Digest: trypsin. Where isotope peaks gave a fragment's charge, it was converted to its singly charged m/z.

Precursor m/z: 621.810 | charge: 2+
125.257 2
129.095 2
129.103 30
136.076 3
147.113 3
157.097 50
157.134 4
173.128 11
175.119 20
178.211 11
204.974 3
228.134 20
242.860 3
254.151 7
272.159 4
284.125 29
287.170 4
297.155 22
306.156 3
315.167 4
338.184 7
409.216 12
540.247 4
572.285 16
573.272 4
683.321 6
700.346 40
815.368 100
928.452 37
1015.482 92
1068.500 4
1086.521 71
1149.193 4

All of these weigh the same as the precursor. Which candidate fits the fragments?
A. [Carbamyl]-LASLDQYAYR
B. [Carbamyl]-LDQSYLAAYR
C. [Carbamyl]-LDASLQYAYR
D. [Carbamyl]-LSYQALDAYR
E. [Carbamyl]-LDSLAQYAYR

Chosen: A ([Carbamyl]-LASLDQYAYR).

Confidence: strong, 85%
Assignments: [(129.103, "a1"), (136.076, "imm(Y)"), (157.097, "b1"), (175.119, "y1"), (228.134, "b2"), (254.151, "int. ASL-H2O"), (272.159, "int. ASL"), (287.170, "a3"), (297.155, "b3-H2O"), (315.167, "b3"), (338.184, "y2"), (409.216, "y3"), (572.285, "y4"), (683.321, "y5-NH3"), (700.346, "y5"), (815.368, "y6"), (928.452, "y7"), (1015.482, "y8"), (1068.500, "b9"), (1086.521, "y9")]